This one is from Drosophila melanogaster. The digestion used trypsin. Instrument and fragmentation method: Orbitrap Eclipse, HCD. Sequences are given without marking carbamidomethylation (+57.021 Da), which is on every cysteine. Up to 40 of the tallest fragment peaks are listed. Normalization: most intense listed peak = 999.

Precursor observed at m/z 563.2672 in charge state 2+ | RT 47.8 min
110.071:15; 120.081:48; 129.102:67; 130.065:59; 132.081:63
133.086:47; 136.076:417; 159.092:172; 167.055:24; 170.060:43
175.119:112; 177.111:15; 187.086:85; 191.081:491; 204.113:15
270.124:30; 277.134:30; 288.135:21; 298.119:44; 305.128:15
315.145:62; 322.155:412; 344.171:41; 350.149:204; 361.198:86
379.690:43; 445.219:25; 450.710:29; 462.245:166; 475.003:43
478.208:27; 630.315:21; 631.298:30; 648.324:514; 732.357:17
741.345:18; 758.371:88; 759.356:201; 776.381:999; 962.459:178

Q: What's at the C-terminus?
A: Arginine, written R.

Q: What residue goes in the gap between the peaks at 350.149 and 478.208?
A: The observed gap, 128.059, agrees with the residue mass of glutamine (Q), 128.059.

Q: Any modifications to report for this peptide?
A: No, none.

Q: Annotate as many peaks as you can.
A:
m/z 175.12: y1
m/z 361.20: y2
m/z 462.25: y3
m/z 648.32: y4
m/z 776.38: y5
m/z 962.46: y6
m/z 350.15: b2
m/z 478.21: b3
m/z 344.17: y2-NH3
m/z 445.22: y3-NH3
m/z 630.32: y4-H2O
m/z 631.30: y4-NH3
m/z 758.37: y5-H2O
m/z 759.36: y5-NH3
m/z 379.69: y5-H2O++
m/z 322.16: a2
m/z 270.12: int WT-H2O
m/z 288.14: int WT
m/z 315.15: int WQ
m/z 136.08: immonium Y
m/z 159.09: immonium W

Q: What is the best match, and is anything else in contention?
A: YWQWTWR
ID confidence: 0.99
Lower-ranked matches: -

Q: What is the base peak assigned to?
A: m/z 776.381 is due to y5, that is, the last 5 residues (QWTWR), charge 1+.

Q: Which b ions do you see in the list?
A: b2 and b3.